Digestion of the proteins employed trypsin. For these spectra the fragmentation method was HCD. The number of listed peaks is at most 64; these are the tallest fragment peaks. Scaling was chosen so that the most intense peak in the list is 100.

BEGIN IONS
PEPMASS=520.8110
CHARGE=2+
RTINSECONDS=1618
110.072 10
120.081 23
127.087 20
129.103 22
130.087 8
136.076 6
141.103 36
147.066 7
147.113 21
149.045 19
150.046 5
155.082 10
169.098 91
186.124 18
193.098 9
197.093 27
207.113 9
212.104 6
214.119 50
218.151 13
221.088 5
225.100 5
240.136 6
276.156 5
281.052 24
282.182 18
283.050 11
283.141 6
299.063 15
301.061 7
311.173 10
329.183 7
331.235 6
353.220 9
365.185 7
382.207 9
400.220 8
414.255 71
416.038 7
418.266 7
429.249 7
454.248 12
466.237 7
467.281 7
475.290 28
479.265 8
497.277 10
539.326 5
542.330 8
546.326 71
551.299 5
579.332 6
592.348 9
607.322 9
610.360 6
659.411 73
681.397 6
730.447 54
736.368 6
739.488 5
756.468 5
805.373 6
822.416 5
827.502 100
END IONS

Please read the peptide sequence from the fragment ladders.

The precursor's neutral mass is 1039.607 Da, given m/z 520.8110 and charge 2+.

y series (read from the C-terminus; start 19.018, water plus a proton):
y1 147.113: +128.095 = K
y2 218.151: +71.038 = A
y3 331.235: +113.084 = L/I
y4 418.266: +87.031 = S
y5 475.290: +57.024 = G
y6 546.326: +71.036 = A
y7 659.411: +113.085 = L/I
y8 730.447: +71.036 = A
y9 827.502: +97.055 = P
MH+ minus the last y ion: 213.11 = possibly G + R, or N + V (order not shown)

b ladder, starting at 1.007 for a proton, read from the N-terminus:
b2 214.119: +213.112 = possibly G + R, or N + V (order not shown)
b3 311.173: +97.054 = P
b4 382.207: +71.034 = A

Reading, N- to C-terminus: (213.112 Da)PALAGSLAK (unresolved stretches are given as masses). Leu and Ile weigh the same, so both are written L.

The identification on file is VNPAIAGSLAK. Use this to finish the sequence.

The gap of 213.112 is VN, calculated 213.111.
Peptide mass: 1039.603 Da (calculated).

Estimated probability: 99%
Fragment assignments: 129.103: y1-H2O; 130.087: y1-NH3; 141.103: internal-PA-CO; 147.113: y1; 169.098: internal-PA; 186.124: a2; 197.093: b2-NH3; 212.104: internal-NP; 214.119: b2; 218.151: y2; 282.182: internal-PAI; 283.141: internal-NPA; 311.173: b3; 329.183: internal-IAGS; 331.235: y3; 353.220: internal-PAIA; 365.185: b4-NH3; 382.207: b4; 414.255: y9^2; 418.266: y4; 475.290: y5; 497.277: internal-PAIAGS; 546.326: y6; 659.411: y7; 730.447: y8; 827.502: y9